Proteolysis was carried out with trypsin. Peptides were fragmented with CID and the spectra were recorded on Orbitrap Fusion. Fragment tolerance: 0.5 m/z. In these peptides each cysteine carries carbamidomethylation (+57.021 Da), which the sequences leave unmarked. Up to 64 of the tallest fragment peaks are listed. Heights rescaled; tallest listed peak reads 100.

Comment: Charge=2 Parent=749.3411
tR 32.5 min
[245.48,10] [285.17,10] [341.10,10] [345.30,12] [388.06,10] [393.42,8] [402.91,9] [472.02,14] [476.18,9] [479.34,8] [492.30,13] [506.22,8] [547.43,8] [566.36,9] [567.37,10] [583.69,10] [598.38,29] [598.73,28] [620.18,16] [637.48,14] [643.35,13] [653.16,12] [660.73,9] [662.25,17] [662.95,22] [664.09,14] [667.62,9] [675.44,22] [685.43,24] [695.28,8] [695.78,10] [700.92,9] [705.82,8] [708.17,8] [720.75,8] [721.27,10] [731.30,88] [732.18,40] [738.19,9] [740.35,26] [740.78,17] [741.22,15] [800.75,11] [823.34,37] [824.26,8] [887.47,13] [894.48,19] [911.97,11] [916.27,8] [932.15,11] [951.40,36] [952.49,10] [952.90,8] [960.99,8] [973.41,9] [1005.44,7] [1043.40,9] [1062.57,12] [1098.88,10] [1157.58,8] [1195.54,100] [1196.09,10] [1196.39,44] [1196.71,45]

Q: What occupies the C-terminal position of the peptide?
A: Residue: lysine (K).

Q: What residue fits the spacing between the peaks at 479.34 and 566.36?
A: Gap: 87.02 | Match: serine (S) | Residue mass: 87.03

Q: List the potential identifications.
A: SSQPFGAGEASSSGTK
Confidence: near certain, 99%

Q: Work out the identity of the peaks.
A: 285.17 [b3-H2O], 476.18 [y11++], 479.34 [y5], 547.43 [b5], 566.36 [y6], 598.38 [y13++], 620.18 [y7-NH3], 637.48 [y7], 662.25 [y14++], 675.44 [b7], 705.82 [y15++], 740.35 [precursor-H2O++], 823.34 [y9], 824.26 [y9 isotope], 894.48 [y10], 951.40 [y11], 952.49 [y11 isotope], 1195.54 [y13]

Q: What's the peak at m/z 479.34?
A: It is y5 at m/z 479.34: the last 5 residues (SSGTK), charge 1+.